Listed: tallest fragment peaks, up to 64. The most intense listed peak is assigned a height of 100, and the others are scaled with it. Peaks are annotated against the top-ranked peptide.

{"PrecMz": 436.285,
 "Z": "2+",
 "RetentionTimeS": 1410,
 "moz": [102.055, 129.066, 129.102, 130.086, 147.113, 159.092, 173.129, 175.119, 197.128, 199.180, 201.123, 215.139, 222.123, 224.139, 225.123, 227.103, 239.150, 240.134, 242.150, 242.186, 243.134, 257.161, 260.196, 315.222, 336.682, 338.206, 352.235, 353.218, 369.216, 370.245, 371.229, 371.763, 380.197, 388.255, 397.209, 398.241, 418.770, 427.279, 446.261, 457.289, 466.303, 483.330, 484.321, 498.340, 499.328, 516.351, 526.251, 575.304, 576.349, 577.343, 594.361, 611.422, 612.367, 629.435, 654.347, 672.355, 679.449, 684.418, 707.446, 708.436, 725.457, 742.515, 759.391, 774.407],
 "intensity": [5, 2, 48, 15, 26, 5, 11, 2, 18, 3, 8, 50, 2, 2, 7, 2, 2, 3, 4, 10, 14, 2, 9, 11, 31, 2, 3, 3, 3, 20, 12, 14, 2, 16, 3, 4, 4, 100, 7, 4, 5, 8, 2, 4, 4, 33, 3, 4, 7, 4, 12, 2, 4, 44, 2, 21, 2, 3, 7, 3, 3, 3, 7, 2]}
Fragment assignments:
147.113  y1
260.196  y2
388.255  y3
516.351  y4
629.435  y5
315.222  y5 2+
742.515  y6
371.763  y6 2+
243.134  b2
612.367  b5
725.457  b6
129.102  y1-H2O
130.086  y1-NH3
242.186  y2-H2O
370.245  y3-H2O
371.229  y3-NH3
498.340  y4-H2O
499.328  y4-NH3
225.123  b2-H2O
338.206  b3-H2O
466.303  b4-H2O
594.361  b5-H2O
707.446  b6-H2O
708.436  b6-NH3
102.055  a1
215.139  a2
427.279  prec-H2O 2+
242.150  int QI
257.161  int KQ
483.330  int LLKQ
Suggested sequence: ELLKQIK
Certainty: very likely, 90%
Intensity explained: 73%

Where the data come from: Experimental condition: run type: standard; material: synthetic tryptic peptide pool. Run on Orbitrap Fusion ETD, fragmented with HCD. These are synthetic peptides, not a digest.